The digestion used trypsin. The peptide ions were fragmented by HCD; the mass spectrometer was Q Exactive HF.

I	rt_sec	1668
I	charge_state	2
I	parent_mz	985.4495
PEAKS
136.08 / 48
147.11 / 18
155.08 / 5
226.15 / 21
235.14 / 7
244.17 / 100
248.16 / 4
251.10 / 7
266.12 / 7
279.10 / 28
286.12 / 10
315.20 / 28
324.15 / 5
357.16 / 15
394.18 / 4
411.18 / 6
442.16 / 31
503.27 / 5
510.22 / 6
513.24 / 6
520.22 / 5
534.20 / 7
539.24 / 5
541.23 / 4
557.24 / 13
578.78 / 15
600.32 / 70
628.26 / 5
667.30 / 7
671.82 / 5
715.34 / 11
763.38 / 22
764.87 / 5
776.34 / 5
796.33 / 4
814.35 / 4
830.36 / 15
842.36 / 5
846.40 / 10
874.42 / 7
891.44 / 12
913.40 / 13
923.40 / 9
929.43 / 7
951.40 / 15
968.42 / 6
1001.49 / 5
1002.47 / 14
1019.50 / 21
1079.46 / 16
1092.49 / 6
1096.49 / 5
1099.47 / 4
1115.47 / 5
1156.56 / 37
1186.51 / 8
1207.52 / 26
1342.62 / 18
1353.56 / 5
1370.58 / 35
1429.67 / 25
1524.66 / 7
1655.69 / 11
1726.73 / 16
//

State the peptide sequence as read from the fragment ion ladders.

The precursor sits at m/z 985.4495 with charge 2+, so the neutral mass is 1968.884 Da.

From the C-terminus, the y series, with water plus one proton (19.018) as its origin:
y1 147.11: +128.09 = K
y2 244.17: +97.06 = P
y3 315.20: +71.03 = A
y5 503.27: +188.07 = a gap that fits G + M, or S + T (order open)
y6 600.32: +97.05 = P
y7 763.38: +163.06 = Y
y8 891.44: +128.06 = Q
y9 1019.50: +128.06 = Q
y10 1156.56: +137.06 = H
y12 1429.67: +273.11 = a gap that fits C(+57.02) + L/I, or S + W (order open)
Mass difference, last y ion to MH+: 540.22 = a gap of unknown composition

The b ions, taken from the N-terminus, build up from a proton (1.007):
b2 279.10: +278.09 = a gap that fits D + Y, or F + M, or M + M(+15.99) (order open)
b3 442.16: +163.06 = Y
b4 541.23: +99.07 = V
b5 628.26: +87.03 = S
b6 814.35: +186.09 = W
b7 951.40: +137.05 = H
b8 1079.46: +128.06 = Q
b9 1207.52: +128.06 = Q
b10 1370.58: +163.06 = Y
b12 1524.66: +154.08 = a gap that fits G + P (order open)
b13 1655.69: +131.03 = M
b14 1726.73: +71.04 = A
From the last b ion to the whole peptide (MH+ - H2O): 225.15 = a gap that fits K + P (order open)

From b 1524.66, y 503.27 and the neutral mass: 57.03 = G

So far the sequence reads [278.09 Da]YVSWHQQYPGMAPK, with masses in place of the unread parts.

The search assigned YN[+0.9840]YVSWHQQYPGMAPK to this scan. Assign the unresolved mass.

278.09 = YN[+0.9840] (calculated 278.090)
Total: 1968.883 Da calculated, 1968.884 Da from the precursor.

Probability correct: 0.98
Fragment annotation:
147.11  y1
244.17  y2
315.20  y3
503.27  y5
600.32  y6
763.38  y7
891.44  y8
1019.50  y9
1156.56  y10
578.78  y10++
671.82  y11++
1429.67  y12
715.34  y12++
764.87  y13++
846.40  y14++
279.10  b2
442.16  b3
541.23  b4
628.26  b5
814.35  b6
951.40  b7
1079.46  b8
1207.52  b9
1370.58  b10
1524.66  b12
1655.69  b13
1726.73  b14
226.15  y2-H2O
874.42  y8-NH3
1002.47  y9-NH3
796.33  b6-H2O
1353.56  b10-NH3
251.10  a2
513.24  a4
923.40  a7
155.08  int PG
266.12  int HQ
286.12  int PGM
324.15  int WH
357.16  int PGMA
394.18  int HQQ
411.18  int SWH
539.24  int SWHQ
557.24  int HQQY
136.08  imm. Y